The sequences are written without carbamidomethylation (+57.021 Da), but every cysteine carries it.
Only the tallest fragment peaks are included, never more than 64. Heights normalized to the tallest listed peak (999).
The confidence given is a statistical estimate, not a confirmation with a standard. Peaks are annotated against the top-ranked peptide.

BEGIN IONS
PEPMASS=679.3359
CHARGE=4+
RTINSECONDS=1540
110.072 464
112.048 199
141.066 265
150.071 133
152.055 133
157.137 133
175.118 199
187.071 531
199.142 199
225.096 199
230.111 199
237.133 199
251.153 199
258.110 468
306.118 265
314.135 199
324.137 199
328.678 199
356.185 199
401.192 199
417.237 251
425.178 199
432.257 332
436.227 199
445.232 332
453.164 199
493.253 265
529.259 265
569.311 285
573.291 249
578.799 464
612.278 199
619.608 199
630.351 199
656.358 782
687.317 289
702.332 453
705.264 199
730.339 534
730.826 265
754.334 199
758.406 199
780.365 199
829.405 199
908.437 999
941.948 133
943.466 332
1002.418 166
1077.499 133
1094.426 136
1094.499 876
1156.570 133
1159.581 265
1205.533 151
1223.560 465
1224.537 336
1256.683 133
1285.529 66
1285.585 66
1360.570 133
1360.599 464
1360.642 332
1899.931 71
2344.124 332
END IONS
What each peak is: 908.437 = y8 | 1094.499 = y10 | 656.358 = y6 | 730.339 = y13++ | 187.071 = b2 | 258.110 = b3 | 1223.560 = y11 | 110.072 = imm. H | 578.799 = b11++ | 1360.599 = y12 | 702.332 = b7 | 432.257 = y4 | 445.232 = int IGHH | 943.466 = b9 | 2344.124 = y21 | 569.311 = y5 | 493.253 = int HIQN | 529.259 = b10++ | 175.118 = y1 | 230.111 = a3 | 237.133 = int VH | 251.153 = int HI | 328.678 = y6++ | 612.278 = y11++ | 754.334 = y7-NH3 | 829.405 = y15++ | 1205.533 = y11-H2O | 941.948 = y17-NH3++ | 1156.570 = b11 | 1899.931 = y17
Best match: ADAIGHHIQNVVVHEGEHDSHGSIR (almost certain)
Error: +2.8 ppm
Matched intensity: 61%
Bond coverage: 17 of 24
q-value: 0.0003
Termini: one end was not made by the enzyme

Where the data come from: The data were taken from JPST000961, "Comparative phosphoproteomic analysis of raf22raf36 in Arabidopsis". The sample was taken from Arabidopsis thaliana. Digestion: trypsin. Analysis was carried out on TripleTOF 5600.